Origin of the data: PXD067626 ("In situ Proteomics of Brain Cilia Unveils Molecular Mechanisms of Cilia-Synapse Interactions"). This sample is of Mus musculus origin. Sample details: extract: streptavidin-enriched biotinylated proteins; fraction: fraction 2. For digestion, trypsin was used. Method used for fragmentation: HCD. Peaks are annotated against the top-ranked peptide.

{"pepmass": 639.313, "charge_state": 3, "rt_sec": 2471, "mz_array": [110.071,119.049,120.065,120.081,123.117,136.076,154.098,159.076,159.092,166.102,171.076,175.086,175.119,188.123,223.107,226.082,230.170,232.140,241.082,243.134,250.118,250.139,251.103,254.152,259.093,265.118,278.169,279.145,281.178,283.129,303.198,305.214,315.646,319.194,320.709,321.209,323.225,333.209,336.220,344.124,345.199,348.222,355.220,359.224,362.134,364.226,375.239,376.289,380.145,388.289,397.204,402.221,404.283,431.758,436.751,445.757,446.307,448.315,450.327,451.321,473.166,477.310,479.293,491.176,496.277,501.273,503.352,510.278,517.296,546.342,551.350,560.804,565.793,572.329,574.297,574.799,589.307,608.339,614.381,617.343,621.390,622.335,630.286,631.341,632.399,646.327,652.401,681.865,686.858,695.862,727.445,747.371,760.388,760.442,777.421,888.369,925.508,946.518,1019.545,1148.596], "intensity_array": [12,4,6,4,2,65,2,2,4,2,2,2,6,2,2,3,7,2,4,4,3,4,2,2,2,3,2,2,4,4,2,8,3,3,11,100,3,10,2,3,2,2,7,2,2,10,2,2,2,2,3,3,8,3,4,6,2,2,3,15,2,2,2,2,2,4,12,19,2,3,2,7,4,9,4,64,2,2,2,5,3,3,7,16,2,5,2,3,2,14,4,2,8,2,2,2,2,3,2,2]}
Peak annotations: 120.07 [y1 +T] | 283.13 [y2 +Y] | 404.28 [b1 +[TMTpro]-V] | 503.35 [b2 +V] | 320.71 [b3 2+ +H] | 727.45 [b4 +S] | 364.23 [b4 2+] | 445.76 [b5 2+ +Y] | 1019.55 [b6 +E] | 510.28 [b6 2+] | 1148.60 [b7 +E] | 574.80 [b7 2+] | 631.34 [b8 2+ +L] | 695.86 [b9 2+ +E] | 760.39 [b10 2+ +E] | 265.12 [y2-H2O] | 380.15 [y3-NH3] | 355.22 [b4-H2O 2+] | 436.75 [b5-H2O 2+] | 501.27 [b6-H2O 2+] | 565.79 [b7-H2O 2+] | 622.34 [b8-H2O 2+] | 686.86 [b9-H2O 2+] | 376.29 [a1] | 223.11 [int(SY-CO)] | 241.08 [int(EE-H2O)] | 243.13 [int(EL)] | 251.10 [int(SY)] | 259.09 [int(EE)] | 110.07 [imm H] | 136.08 [imm Y] | 305.21 [intact tag]
Rank 1: [TMTpro]-VVHSYEELEENYT (prob. 99%)
Modifications: a TMTpro tag on the N-terminus
Chemical formula: C79[13C]7H127N17[15N]2O30
Monoisotopic mass: 1914.9172 Da
Bonds covered: 12 of 12
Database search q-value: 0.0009
Measured neutral mass: 1914.917 Da
Termini: one end was not made by the enzyme
Order not fixed by the main ion series: none